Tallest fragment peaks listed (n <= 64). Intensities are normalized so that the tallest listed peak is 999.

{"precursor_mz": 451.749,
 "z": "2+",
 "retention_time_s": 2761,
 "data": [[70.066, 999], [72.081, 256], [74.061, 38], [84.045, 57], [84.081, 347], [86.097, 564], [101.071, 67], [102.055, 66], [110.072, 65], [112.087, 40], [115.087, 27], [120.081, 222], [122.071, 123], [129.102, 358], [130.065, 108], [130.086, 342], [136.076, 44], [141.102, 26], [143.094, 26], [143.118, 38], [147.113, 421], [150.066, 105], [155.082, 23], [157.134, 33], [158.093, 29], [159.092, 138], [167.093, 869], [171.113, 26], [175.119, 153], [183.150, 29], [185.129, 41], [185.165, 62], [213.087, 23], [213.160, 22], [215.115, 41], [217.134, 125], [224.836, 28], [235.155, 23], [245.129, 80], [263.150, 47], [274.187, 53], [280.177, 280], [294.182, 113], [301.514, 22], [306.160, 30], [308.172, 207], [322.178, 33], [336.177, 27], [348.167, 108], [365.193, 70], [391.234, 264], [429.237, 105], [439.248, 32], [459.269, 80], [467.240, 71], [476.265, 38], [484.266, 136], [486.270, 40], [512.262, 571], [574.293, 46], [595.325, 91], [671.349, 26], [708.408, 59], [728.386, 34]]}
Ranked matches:
  [+57.0215]-HLGFPFK	favoured, 75%
  H[+57.0215]LGFPFK	outside chance, 15%
Protein: Large ribosomal subunit protein uL5 (rplE, A0ABY6IA52) | Location: 177-183
Peak identities (best match): 70.066 (immonium P); 167.093 (a1); 512.262 (b4); 86.097 (immonium L/I); 147.113 (y1); 129.102 (y1-H2O); 84.081 (immonium K-NH3); 130.086 (y1-NH3); 280.177 (a2); 391.234 (y3); 120.081 (immonium F); 308.172 (b2); 484.266 (a4); 217.134 (internal FP-CO); 294.182 (y2); 595.325 (y5); 245.129 (internal FP); 365.193 (b3); 110.072 (immonium H); 708.408 (y6); 143.118 (internal LG-CO); 171.113 (internal LG)

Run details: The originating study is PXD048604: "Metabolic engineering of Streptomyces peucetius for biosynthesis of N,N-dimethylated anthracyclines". Sampled organism(s): Streptomyces peucetius subsp. caesius. Proteins were digested with trypsin. The instrument was Q Exactive HF, and the fragmentation method was HCD.